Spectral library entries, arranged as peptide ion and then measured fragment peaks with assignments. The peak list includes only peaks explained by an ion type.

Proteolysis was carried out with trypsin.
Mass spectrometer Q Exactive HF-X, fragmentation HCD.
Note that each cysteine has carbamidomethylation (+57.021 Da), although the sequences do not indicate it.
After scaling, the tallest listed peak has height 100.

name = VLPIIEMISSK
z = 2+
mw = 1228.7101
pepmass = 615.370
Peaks
129.1047: 5.6% = y_1-H2O
147.1146: 7.9% = y_1
183.1519: 95.7% = internal-LP-CO
185.1674: 94.7% = a_2
211.1472: 66.6% = internal-LP
213.1629: 38.3% = b_2
234.1484: 5.0% = y_2
310.2181: 3.1% = b_3
321.1798: 15.8% = y_3
324.2327: 9.7% = internal-LPI
374.1770: 3.5% = internal-IEM
434.2673: 6.0% = y_4
453.2765: 7.0% = internal-PIIE
509.2933: 98.1% = y_9++
565.3100: 15.4% = y_5
584.3186: 11.2% = internal-PIIEM
694.3513: 32.5% = y_6
697.4103: 5.6% = internal-PIIEMI
807.4398: 100.0% = y_7
920.5303: 22.5% = y_8
1017.5809: 55.4% = y_9
//
Estimated confidence: almost certain

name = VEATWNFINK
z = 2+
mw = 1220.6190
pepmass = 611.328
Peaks
102.0569: 10.7% = immonium E
120.0828: 47.7% = immonium F
129.1043: 14.7% = y_1-H2O
130.0883: 5.3% = y_1-NH3
147.1147: 9.0% = y_1
159.0943: 11.8% = immonium W
173.0948: 8.9% = internal-AT
201.1263: 100.0% = a_2
229.1217: 96.0% = b_2
244.1329: 7.1% = y_2-NH3
261.1609: 39.5% = y_2
288.1388: 5.3% = internal-TW
300.1585: 15.6% = b_3
301.1341: 6.0% = internal-WN
374.2462: 13.2% = y_3
375.2070: 5.2% = internal-NFI
448.2069: 9.8% = internal-WNF
488.2643: 5.3% = y_8-H2O++
521.3180: 15.0% = y_4
635.3594: 23.0% = y_5
821.4422: 28.0% = y_6
922.4825: 32.0% = y_7
993.5292: 55.4% = y_8
1104.5588: 5.5% = y_9-H2O
1122.5757: 12.8% = y_9
//
Estimated confidence: almost certain

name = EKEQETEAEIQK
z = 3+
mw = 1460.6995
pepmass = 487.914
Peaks
101.0729: 13.6% = immonium Q
102.0568: 81.3% = a_1
129.1044: 61.2% = y_1-H2O
130.0883: 20.1% = y_1-NH3
147.1147: 31.9% = y_1
240.1376: 33.4% = b_2-H2O
257.1651: 22.4% = y_2-H2O
258.1496: 36.2% = b_2
275.1742: 35.8% = y_2
312.1244: 10.8% = internal-EAE-H2O
313.6472: 10.5% = b_5-H2O++
330.1356: 13.4% = internal-EAE
364.1714: 11.6% = b_6-H2O++
369.1850: 12.5% = b_3-H2O
388.2591: 38.3% = y_3
497.2438: 26.0% = b_4-H2O
499.2961: 10.5% = y_4-H2O
517.3058: 37.8% = y_4
588.3445: 100.0% = y_5
626.2972: 19.6% = b_5-H2O
699.3763: 24.1% = y_6-H2O
717.3892: 60.9% = y_6
727.3431: 11.7% = b_6-H2O
818.4417: 19.4% = y_7
//
Estimated confidence: almost certain

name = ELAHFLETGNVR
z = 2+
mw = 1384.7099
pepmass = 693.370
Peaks
102.0568: 32.4% = a_1
110.0732: 79.0% = immonium H
120.0828: 100.0% = immonium F
175.1217: 56.9% = y_1
215.1419: 54.0% = a_2
243.1370: 44.4% = b_2
314.1766: 35.8% = b_3
451.2353: 34.3% = b_4
536.7881: 74.3% = y_9++
546.3107: 32.5% = y_5
598.3052: 33.7% = b_5
684.3682: 67.8% = p-H2O++
684.8702: 86.6% = p-H2O++ 13C
788.4379: 82.5% = y_7
935.5098: 93.6% = y_8
//
Estimated confidence: almost certain

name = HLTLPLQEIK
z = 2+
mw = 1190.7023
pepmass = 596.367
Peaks
102.0568: 10.1% = immonium E
110.0731: 82.3% = immonium H
129.1042: 64.6% = y_1-H2O
130.0884: 31.2% = y_1-NH3
147.1148: 51.2% = y_1
223.1587: 90.0% = a_2
251.1538: 100.0% = b_2
260.2007: 17.5% = y_2
339.2077: 12.2% = internal-PLQ
352.2035: 12.7% = b_3
465.2869: 10.8% = b_4
468.2516: 12.4% = internal-PLQE
727.4436: 51.3% = y_6
840.5327: 13.1% = y_7
932.5245: 16.9% = b_8
941.5787: 68.8% = y_8
1054.6663: 22.8% = y_9
//
Estimated confidence: almost certain